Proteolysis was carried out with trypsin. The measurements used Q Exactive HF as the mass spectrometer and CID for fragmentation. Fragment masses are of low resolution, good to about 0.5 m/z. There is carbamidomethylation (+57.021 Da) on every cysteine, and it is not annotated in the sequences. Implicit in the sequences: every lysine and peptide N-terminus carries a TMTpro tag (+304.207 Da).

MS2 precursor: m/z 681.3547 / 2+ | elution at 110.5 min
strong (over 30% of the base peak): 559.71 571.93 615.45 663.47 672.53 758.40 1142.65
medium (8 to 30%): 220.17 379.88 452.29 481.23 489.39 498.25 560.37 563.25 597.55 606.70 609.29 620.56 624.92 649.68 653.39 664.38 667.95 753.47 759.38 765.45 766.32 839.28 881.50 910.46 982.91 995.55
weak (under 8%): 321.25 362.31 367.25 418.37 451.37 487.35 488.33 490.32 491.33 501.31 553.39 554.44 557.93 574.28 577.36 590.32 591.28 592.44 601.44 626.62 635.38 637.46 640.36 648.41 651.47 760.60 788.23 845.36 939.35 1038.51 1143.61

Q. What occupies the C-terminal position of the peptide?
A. Asparagine, written N.

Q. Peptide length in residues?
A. Its length is 9 residues.

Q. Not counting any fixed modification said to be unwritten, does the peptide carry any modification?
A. No, there is none to report.

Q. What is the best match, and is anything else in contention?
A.
1. FTSLQNFSN, probability 99%

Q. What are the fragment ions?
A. 220.17 = y2, 367.25 = y3, 481.23 = y4, 609.29 = y5, 910.46 = y8, 452.29 = b1, 553.39 = b2, 640.36 = b3, 753.47 = b4, 881.50 = b5, 995.55 = b6, 1142.65 = b7, 672.53 = prec-18^2, 1143.61 = b7+i